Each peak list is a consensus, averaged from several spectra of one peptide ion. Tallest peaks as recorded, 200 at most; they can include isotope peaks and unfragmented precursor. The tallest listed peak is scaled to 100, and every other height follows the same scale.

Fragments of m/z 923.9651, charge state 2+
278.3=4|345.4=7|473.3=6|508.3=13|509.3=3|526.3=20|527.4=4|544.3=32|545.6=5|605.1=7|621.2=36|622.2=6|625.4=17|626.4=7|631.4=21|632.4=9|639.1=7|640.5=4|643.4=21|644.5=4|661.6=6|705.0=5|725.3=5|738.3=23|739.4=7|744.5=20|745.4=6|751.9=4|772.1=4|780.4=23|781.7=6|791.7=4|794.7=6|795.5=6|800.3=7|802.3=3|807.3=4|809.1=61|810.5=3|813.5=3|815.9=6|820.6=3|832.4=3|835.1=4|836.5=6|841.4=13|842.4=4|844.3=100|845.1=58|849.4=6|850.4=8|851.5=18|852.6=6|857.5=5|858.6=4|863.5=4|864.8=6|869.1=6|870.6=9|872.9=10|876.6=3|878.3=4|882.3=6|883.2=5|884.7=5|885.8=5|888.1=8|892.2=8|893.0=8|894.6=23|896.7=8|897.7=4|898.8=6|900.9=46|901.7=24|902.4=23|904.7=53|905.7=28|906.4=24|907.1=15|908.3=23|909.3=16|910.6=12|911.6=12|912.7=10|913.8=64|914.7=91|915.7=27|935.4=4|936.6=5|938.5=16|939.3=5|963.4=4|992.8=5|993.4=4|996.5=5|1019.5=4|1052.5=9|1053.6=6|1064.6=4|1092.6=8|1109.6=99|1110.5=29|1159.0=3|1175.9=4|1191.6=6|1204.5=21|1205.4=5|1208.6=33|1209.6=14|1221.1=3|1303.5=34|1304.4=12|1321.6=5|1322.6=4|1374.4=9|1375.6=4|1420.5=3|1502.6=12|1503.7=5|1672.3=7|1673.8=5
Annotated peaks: y4 at 473.3, y5 at 544.3, y6 at 643.4, y7 at 780.4, y8 at 851.5, y9 at 938.5, y10 at 1052.5, y11 at 1109.6, y12 at 1208.6, y13 at 1321.6, y16 2+ at 809.1, b7 at 738.3, b10 at 996.5, b12 at 1204.5, b13 at 1303.5, b15 at 1502.6, y6-H2O at 625.4, y11-NH3 at 1092.6, y12-NH3 at 1191.6, b6-H2O at 621.2, y5-H2O or b5 at 526.3, precursor-H2O 2+ at 914.7, b6-H2O isotope at 622.2, y6 isotope at 644.5, b7 isotope at 739.4, y10 isotope at 1053.6, y11 isotope at 1110.5, b12 isotope at 1205.4, y12 isotope at 1209.6, b13 isotope at 1304.4, y13 isotope at 1322.6, b15 isotope at 1503.7
First choice: C[+39.9949]SPPTLVGNSAHVAQGLR
Confidence: 0.99
Lower-ranked matches: none close
Calculated mass: 1845.9156 Da
Intensity explained: 41%
Cleavages seen: 12 of 17
Source protein: Actin-binding LIM protein 2 (Ablim2, Q6KC51)
Location: 134-151
Taxon: Rattus norvegicus
Stretches of unproven order: C1-S2, P3-T5, G16-R18

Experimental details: Taxon: Rattus norvegicus. Fragmentation type: CID. Expect fragment mass errors of up to 0.5 m/z.